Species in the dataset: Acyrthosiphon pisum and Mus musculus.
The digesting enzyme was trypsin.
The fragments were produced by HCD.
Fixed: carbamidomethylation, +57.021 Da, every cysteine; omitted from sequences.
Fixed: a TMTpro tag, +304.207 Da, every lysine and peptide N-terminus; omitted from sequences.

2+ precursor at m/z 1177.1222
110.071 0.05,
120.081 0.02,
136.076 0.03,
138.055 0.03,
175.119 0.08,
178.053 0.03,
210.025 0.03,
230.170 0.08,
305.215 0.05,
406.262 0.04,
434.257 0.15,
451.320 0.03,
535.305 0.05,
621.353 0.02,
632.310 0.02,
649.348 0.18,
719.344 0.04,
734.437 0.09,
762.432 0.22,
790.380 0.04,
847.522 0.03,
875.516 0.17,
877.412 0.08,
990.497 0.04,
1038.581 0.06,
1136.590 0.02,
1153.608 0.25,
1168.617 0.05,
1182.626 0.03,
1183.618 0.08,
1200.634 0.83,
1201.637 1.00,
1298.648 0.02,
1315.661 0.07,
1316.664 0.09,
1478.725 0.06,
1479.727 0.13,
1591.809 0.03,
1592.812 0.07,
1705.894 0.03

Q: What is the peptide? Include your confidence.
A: ETNLLYDPLLSASSNQQR
Confidence in the match: confident, 99%
Not ruled out: none

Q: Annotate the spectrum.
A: [(175.119, "y(1)+"), (632.310, "y(5)+"), (719.344, "y(6)+"), (790.380, "y(7)+"), (877.412, "y(8)+"), (990.497, "y(9)+"), (1200.634, "y(11)+"), (1315.661, "y(12)+"), (1478.725, "y(13)+"), (1591.809, "y(14)+"), (434.257, "b(1)+"), (535.305, "b(2)+"), (649.348, "b(3)+"), (762.432, "b(4)+"), (875.516, "b(5)+"), (1038.581, "b(6)+"), (1153.608, "b(7)+"), (1182.626, "y(11)-H2O+"), (1183.618, "y(11)-NH3+"), (1136.590, "b(7)-NH3+"), (406.262, "a(1)+"), (621.353, "a(3)+"), (734.437, "a(4)+"), (847.522, "a(5)+"), (1168.617, "precursor-NH3++"), (136.076, "imm. Y"), (305.215, "intact tag"), (1201.637, "y(11)+ 13C"), (1316.664, "y(12)+ 13C")]

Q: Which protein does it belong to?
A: Glutamyl aminopeptidase (Enpep, P16406, Mus musculus), residues 361 to 378.